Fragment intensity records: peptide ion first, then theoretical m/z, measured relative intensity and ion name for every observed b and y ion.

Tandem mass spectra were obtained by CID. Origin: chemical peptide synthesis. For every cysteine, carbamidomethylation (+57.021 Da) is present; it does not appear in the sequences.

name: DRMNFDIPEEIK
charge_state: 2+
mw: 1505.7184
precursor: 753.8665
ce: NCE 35
mz: [260.20,272.14,389.24,390.16,403.18,446.70,495.23,517.22,518.28,552.78,559.75,615.33,618.30,624.27,664.29,696.35,728.42,779.31,843.45,892.40,989.45,990.51,1104.56,1118.49,1235.60,1247.54,1360.62]
int: [80,12,64,4,5,2,2,11,34,2,5,601,5,49,66,556,760,1000,26,774,13,33,12,141,42,444,154]
assignment: ["y2","b2","y3","b6(2+)","b3","b7(2+)","b8(2+)","b4","y4","y9(2+)","b9(2+)","y5","y10(2+)","b10(2+)","b5","y11(2+)","y6","b6","y7","b7","b8","y8","y9","b9","y10","b10","b11"]

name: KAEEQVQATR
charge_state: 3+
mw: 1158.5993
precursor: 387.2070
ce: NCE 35
mz: [175.12,200.14,238.13,276.17,287.67,293.65,329.18,343.18,347.20,351.70,407.21,416.22,458.22,475.26,480.74,493.25,516.26,574.33,586.28,685.35,702.39,813.41,884.45]
int: [401,36,183,165,265,182,590,881,621,175,383,88,284,1000,153,180,94,126,639,195,13,7,7]
assignment: ["y1","b2","y4(2+)","y2","y5(2+)","b5(2+)","b3","b6(2+)","y3","y6(2+)","b7(2+)","y7(2+)","b4","y4","y8(2+)","b9(2+)","y9(2+)","y5","b5","b6","y6","b7","b8"]

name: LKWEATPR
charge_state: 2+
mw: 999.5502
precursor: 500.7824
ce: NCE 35
mz: [175.12,242.19,272.17,279.16,287.15,365.20,373.22,380.19,428.27,444.24,444.26,557.31,573.30,628.35,729.39,759.38,826.45,887.47]
int: [9,196,38,1,1,1,55,5,82,224,224,36,176,26,26,1000,5,1]
assignment: ["y1","b2","y2","b4(2+)","y5(2+)","b6(2+)","y3","y6(2+)","b3","y7(2+)","y4","b4","y5","b5","b6","y6","b7","y7"]

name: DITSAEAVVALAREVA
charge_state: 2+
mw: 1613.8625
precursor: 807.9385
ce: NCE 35
mz: [229.12,318.17,330.17,417.20,464.28,474.27,488.24,545.30,564.32,599.84,617.28,643.36,649.36,658.39,688.31,713.88,729.43,763.41,787.38,828.49,886.45,927.56,957.49,998.60,1070.57,1127.64,1141.61,1198.68,1285.71,1297.71,1386.76,1426.75,1499.84]
int: [1,13,4,2,1,117,7,97,2,15,15,4,348,77,20,1000,79,786,51,37,80,17,95,20,126,10,146,12,2,141,2,231,1]
assignment: ["b2","y3","b3","b4","y9(2+)","y4","b5","y5","y11(2+)","y12(2+)","b6","y13(2+)","b13(2+)","y6","b7","b14(2+)","y7","b15(2+)","b8","y8","b9","y9","b10","y10","b11","y11","b12","y12","y13","b13","y14","b14","y15"]

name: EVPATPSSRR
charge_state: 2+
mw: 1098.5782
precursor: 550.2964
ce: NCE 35
mz: [175.12,229.12,301.67,326.17,331.22,352.20,387.71,397.21,418.25,436.24,463.24,485.78,498.26,505.28,595.31,602.34,682.34,703.38,769.37,774.42,871.47,925.47,970.54]
int: [34,12,31,10,5,31,11,7,5,1000,4,631,17,9,1,104,1,25,1,14,54,40,1]
assignment: ["y1","b2","y5(2+)","b3","y2","y6(2+)","y7(2+)","b4","y3","y8(2+)","b9(2+)","y9(2+)","b5","y4","b6","y5","b7","y6","b8","y7","y8","b9","y9"]

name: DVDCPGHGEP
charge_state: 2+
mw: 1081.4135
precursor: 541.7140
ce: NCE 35
mz: [215.10,245.11,297.14,302.13,330.13,377.15,419.66,434.67,439.19,484.18,484.20,490.16,496.22,587.21,593.27,644.23,753.30,781.29,838.31,868.33,967.36,967.39]
int: [46,25,9,13,43,27,49,164,15,1000,1000,109,65,10,123,22,186,17,36,149,527,527]
assignment: ["b2","y2","y6(2+)","y3","b3","y7(2+)","b8(2+)","y8(2+)","y4","b9(2+)","y9(2+)","b4","y5","b5","y6","b6","y7","b7","b8","y8","b9","y9"]